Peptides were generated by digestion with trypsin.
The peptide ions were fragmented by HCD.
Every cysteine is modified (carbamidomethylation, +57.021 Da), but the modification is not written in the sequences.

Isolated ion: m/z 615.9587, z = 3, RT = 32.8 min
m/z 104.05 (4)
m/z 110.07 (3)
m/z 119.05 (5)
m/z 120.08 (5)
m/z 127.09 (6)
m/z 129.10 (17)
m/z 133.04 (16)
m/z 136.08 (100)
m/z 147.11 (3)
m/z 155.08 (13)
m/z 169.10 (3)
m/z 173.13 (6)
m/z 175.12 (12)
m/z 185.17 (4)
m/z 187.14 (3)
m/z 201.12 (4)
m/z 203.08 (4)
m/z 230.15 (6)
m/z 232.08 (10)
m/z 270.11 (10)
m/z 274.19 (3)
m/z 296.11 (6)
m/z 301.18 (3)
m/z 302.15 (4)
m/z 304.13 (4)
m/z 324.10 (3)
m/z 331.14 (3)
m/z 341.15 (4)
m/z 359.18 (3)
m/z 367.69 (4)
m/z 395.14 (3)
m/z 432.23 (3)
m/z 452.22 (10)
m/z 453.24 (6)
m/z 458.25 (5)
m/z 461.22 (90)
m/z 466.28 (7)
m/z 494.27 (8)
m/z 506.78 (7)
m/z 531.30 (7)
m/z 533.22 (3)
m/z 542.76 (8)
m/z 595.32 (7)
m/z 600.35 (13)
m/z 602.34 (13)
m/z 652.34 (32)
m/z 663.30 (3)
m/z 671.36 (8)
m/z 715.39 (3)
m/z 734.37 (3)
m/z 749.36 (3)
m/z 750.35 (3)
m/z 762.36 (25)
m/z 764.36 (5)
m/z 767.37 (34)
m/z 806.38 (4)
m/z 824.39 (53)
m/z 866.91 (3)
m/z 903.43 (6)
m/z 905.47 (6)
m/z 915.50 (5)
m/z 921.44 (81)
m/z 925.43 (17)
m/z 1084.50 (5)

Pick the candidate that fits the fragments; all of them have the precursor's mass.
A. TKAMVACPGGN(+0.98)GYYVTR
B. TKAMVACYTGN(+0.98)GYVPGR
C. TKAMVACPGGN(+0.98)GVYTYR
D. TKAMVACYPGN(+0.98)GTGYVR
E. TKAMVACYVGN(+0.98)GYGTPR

Answer: D
A count of matched b and y ions gives 9 for A, 12 for B, 9 for C, 18 for D and 12 for E.

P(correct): 0.99
Peak annotations:
m/z 104.05: immonium M
m/z 127.09: int. PG-28
m/z 133.04: immonium C(cam)
m/z 136.08: immonium Y
m/z 155.08: int. PG
m/z 175.12: y1
m/z 203.08: int. AM
m/z 230.15: b2
m/z 232.08: int. AC
m/z 270.11: int. PGN(+0.98)
m/z 274.19: y2
m/z 296.11: int. CY-28
m/z 301.18: b3
m/z 302.15: int. AMV
m/z 324.10: int. CY
m/z 331.14: int. VAC
m/z 395.14: int. ACY
m/z 432.23: b4
m/z 452.22: y9-18(2+)
m/z 461.22: y9(2+)
m/z 494.27: y4
m/z 531.30: b5
m/z 542.76: y10(2+)
m/z 595.32: y5
m/z 602.34: b6
m/z 652.34: y6
m/z 734.37: a7
m/z 749.36: y7-18
m/z 762.36: b7
m/z 767.37: y7
m/z 806.38: y8-18
m/z 824.39: y8
m/z 903.43: y9-18
m/z 921.44: y9
m/z 925.43: b8
m/z 1084.50: y10